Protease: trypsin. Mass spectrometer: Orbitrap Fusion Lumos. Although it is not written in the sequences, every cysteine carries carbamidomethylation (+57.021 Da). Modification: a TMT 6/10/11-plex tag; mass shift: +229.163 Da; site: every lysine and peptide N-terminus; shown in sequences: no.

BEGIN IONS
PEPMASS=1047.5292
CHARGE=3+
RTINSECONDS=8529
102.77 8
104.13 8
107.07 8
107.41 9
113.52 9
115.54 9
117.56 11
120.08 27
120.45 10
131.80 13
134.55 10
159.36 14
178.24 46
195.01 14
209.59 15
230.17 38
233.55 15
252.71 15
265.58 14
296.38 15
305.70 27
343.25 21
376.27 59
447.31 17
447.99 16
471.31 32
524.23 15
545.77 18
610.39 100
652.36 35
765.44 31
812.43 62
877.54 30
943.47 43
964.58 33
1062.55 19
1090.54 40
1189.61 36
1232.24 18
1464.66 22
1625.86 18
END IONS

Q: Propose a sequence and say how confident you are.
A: IQPEDMFVCDINEQDISGPLPHK, probability 99%

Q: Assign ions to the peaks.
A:
120.08 immonium F
230.17 cleaved tag
305.70 y3++
343.25 b1
376.27 y1
471.31 b2
610.39 y3
652.36 y10-NH3++
812.43 b5
877.54 y6
943.47 b6
964.58 y7
1062.55 a7
1090.54 b7
1189.61 b8
1464.66 b10

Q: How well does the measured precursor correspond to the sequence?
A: Calculated m/z: 1047.5314; error: -2.1 ppm.

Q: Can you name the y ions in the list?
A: y1, y3, y6 and y7.